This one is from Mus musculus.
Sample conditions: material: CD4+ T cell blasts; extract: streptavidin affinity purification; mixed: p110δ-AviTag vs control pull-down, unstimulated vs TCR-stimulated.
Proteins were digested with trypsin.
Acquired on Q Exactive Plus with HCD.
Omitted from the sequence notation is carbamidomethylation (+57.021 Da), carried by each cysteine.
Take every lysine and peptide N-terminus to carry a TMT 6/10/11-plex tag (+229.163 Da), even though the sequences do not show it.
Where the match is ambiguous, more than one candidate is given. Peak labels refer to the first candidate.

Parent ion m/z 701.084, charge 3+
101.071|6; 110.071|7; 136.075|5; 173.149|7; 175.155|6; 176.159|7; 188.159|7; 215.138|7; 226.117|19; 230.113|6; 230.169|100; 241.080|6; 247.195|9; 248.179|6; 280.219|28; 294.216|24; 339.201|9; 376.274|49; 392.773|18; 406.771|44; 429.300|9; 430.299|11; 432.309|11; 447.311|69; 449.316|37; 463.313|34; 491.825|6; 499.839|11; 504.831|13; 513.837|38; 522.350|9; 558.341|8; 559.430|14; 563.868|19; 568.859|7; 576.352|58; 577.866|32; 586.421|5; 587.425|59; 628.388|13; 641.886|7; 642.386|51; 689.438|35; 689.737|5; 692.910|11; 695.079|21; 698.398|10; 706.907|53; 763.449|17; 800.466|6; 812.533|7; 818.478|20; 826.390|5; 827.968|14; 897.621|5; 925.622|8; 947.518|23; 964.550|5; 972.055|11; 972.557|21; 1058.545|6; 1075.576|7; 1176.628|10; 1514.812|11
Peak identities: y1 +K 376.274 | y2 +A 447.311 | y3 +E 576.352 | y4 +L 689.438 | y5 +E 818.478 | y6 +E 947.518 | y7 +Q 1075.576 | y8 +T 1176.628 | y11 +PQL 1514.812 | b1 +K 587.425 | b1(2+) 294.216 | b3 +PQ 812.533 | b3(2+) 406.771 | b4 +L 925.622 | b4(2+) 463.313 | b5(2+) +T 513.837 | b6(2+) +Q 577.866 | b7(2+) +E 642.386 | b8(2+) +E 706.907 | b9(2+) +L 763.449 | b10(2+) +E 827.968 | y2-18 429.300 | y3-18 558.341 | y5-18 800.466 | y7-17 1058.545 | b5-18(2+) 504.831 | b6-18(2+) 568.859 | b8-17(2+) 698.398 | a1 559.430 | a4 897.621 | prec-18(3+) 695.079 | int(LT) 215.138 | int(PQ) 226.117 | int(TQ) 230.113 | int(PQL) 339.201 | imm(Q) 101.071 | whole tag 230.169
Assignment: KPQLTQEELEAK - almost certain, 99%
Chemical formula: C85[13C]12H164N19[15N]3O28
Theoretical neutral mass: 2100.2399 Da
Share of listed intensity explained: 76%
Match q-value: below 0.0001
Source protein: Splicing factor, suppressor of white-apricot homolog (Sfswap, Q3USH5)
Stretches of unproven order: P2-Q3